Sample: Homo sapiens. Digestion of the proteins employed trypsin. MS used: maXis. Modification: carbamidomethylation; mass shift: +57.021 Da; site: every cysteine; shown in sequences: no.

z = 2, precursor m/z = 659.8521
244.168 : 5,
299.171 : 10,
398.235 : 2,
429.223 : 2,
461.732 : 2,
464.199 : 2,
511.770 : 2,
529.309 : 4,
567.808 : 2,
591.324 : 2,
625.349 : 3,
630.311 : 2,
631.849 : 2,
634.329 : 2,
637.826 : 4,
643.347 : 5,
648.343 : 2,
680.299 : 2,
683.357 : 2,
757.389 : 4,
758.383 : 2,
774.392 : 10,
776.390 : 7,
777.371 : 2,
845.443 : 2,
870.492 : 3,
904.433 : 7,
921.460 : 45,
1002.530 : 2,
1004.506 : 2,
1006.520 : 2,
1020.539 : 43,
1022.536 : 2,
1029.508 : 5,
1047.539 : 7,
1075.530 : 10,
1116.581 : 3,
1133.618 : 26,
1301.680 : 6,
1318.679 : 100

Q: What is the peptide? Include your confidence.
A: GQIVFMNREPK (99%)

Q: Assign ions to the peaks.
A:
m/z 244.168: y2+
m/z 299.171: b3+
m/z 398.235: b4+
m/z 529.309: y4+
m/z 625.349: y5-H2O+
m/z 643.347: y5+
m/z 774.392: y6+
m/z 904.433: y7-NH3+
m/z 921.460: y7+
m/z 1002.530: y8-H2O+
m/z 1020.539: y8+
m/z 1047.539: a9+
m/z 1075.530: b9+
m/z 1116.581: y9-NH3+
m/z 1133.618: y9+

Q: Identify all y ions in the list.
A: y2, y4, y5, y6, y7, y8 and y9.